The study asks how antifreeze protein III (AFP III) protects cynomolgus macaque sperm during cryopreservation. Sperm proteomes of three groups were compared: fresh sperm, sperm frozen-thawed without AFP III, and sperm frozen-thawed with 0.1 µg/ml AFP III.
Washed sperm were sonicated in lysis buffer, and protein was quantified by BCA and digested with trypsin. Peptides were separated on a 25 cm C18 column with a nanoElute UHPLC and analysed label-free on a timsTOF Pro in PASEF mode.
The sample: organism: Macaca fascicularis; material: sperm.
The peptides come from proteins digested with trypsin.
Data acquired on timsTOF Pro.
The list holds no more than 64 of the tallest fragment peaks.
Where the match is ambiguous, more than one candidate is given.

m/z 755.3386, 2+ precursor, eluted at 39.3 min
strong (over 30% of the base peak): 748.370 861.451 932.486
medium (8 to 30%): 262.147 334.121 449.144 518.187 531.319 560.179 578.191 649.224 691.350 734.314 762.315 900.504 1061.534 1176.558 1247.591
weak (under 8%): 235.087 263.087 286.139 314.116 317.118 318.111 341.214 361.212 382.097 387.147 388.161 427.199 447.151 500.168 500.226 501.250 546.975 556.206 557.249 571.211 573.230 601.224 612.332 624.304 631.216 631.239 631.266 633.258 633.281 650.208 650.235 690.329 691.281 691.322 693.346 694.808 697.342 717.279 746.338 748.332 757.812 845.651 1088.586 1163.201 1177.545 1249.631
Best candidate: MMADEALGC[Carbamidomethyl]GLVSR
Confidence in the match: very strong, 99%
Mods: carbamidomethylation on C9 | Formula: C60H104N18O21S3 | Theoretical neutral mass: 1508.6786 Da | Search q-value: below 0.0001 | Measured neutral mass: 1508.663 Da | Order taken from the database: G10-L11, S13-R14
Peak labels: 748.370 (y7) | 861.451 (y8) | 932.486 (y9) | 691.350 (y6) | 649.224 (b6) | 1247.591 (y12) | 1176.558 (y11) | 578.191 (b5) | 531.319 (y5) | 734.314 (a7) | 449.144 (b4) | 1061.534 (y10) | 262.147 (y2) | 334.121 (b3) | 560.179 (b5-H2O) | 762.315 (b7) | 746.338 (precursor-H2O++) | 447.151 (int(MADE)) | 387.147 (int(ADEA)) | 318.111 (int(MAD)) | 263.087 (b2) | 235.087 (a2) | 624.304 (y12++) | 631.216 (b6-H2O) | 388.161 (int(LGC[Carbamidomethyl]G)) | 361.212 (y3)